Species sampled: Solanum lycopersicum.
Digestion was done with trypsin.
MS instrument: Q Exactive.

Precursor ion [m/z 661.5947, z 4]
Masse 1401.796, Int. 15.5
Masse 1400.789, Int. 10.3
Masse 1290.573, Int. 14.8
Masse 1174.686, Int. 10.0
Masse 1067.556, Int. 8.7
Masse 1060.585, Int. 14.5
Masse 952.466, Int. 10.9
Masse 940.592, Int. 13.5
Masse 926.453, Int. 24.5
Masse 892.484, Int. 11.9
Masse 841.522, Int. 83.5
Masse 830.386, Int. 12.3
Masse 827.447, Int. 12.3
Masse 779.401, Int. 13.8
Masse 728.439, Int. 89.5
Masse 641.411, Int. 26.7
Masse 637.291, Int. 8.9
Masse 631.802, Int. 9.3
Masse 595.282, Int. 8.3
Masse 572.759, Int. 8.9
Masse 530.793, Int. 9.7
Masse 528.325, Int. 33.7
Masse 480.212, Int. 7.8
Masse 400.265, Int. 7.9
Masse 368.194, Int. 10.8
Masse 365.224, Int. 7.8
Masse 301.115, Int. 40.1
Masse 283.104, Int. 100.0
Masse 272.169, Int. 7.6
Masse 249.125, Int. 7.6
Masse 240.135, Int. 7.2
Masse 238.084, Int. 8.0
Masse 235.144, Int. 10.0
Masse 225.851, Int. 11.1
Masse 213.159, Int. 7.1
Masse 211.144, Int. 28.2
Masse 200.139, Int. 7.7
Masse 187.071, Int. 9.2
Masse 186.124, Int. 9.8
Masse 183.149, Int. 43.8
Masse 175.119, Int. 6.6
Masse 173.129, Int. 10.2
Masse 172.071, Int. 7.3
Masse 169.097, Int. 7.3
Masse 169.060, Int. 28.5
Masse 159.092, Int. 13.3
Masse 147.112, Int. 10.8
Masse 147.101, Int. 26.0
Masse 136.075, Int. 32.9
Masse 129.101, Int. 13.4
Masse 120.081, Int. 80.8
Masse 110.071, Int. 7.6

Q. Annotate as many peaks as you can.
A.
175.119 → y1 +R
272.169 → y2 +P
400.265 → y3 +K
528.325 → y4 +Q
641.411 → y5 +I
728.439 → y6 +S
841.522 → y7 +L
940.592 → y8 +V
1174.686 → y10 +SF
1400.789 → y12 +PE
187.071 → b2 +EG
301.115 → b3 +N
169.060 → b2-H2O
283.104 → b3-H2O
172.071 → int. GN
183.149 → int. LP-CO
211.144 → int. LP
213.159 → int. VL
110.071 → immonium H
120.081 → immonium F
136.075 → immonium Y
1401.796 → y12 isotope

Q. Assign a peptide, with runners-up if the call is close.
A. {"EGNLPLYGFHDPESFVLSIQKPR": "99%"}

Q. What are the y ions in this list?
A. y1, y2, y3, y4, y5, y6, y7, y8, y10 and y12.

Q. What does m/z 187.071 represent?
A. m/z 187.071 = b2; the first 2 residues (EG), charge 1+.

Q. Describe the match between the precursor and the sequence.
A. With a calculated m/z of 661.5946, the error comes to +0.2 ppm.